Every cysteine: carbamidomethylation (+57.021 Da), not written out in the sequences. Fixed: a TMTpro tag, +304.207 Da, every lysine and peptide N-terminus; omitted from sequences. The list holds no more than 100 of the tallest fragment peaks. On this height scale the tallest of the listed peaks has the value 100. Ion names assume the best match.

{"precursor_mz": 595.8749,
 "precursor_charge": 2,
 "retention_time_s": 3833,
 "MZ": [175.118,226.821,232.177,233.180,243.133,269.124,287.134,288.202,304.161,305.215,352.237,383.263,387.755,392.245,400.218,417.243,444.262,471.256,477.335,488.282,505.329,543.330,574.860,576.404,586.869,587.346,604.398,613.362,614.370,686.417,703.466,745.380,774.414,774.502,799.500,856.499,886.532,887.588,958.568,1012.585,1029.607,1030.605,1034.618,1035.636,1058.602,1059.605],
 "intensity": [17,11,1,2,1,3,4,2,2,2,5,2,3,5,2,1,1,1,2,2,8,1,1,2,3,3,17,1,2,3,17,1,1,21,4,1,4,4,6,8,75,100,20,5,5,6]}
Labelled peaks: 175.118 -> y1 +R; 304.161 -> y2 +E; 417.243 -> y3 +I; 488.282 -> y4 +A; 587.346 -> y5 +V; 686.417 -> y6 +V; 799.500 -> y7 +I; 392.245 -> b1 +S; 505.329 -> b2 +I; 604.398 -> b3 +V; 703.466 -> b4 +V; 774.502 -> b5 +A; 887.588 -> b6 +I; 287.134 -> y2-17; 400.218 -> y3-17; 471.256 -> y4-17; 477.335 -> a2; 576.404 -> a3; 586.869 -> precursor-18(2+); 383.263 -> internal-IVVA; 305.215 -> tag ion
Peptide candidates: {"SIVVAIER": 0.99}
Bonds covered: 7 of 7
Order not shown by the fragments: none

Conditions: Cleaved with trypsin. The instrument was Orbitrap Fusion Lumos.